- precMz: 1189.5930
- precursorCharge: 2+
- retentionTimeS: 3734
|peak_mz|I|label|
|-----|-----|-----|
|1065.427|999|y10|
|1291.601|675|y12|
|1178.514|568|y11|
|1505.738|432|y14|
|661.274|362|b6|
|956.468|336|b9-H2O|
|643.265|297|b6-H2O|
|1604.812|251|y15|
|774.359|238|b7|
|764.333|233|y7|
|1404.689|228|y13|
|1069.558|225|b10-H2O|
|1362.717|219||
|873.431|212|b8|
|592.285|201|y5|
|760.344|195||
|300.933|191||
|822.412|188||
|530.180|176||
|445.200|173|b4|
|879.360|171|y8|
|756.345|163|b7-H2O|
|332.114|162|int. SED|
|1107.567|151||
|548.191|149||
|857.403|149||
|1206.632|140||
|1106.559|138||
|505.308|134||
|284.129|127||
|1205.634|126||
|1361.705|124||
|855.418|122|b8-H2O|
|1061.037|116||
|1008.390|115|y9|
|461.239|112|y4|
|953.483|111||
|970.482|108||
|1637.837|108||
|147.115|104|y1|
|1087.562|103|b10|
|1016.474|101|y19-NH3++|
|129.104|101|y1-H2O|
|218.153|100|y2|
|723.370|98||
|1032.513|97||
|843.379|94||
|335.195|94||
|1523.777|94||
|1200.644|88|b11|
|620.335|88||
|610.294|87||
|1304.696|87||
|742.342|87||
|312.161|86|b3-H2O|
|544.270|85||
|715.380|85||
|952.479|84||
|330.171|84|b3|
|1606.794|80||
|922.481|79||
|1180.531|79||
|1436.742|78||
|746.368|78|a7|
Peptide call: ISEDSEIVTIILGEDGDMNEAK (highly likely)
PTMs: none
Theoretical neutral mass: 2377.1207 Da
Error: +21.3 ppm
Share of listed intensity explained: 64%
Species: Carnobacterium maltaromaticum

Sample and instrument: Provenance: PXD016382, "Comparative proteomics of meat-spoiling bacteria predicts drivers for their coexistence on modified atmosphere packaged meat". Conditions of this sample: material: bacterial cells; medium: meat simulation medium; time: exponential growth phase. Proteins were cut into peptides with trypsin. Data were collected with HCD fragmentation on Q Exactive HF-X.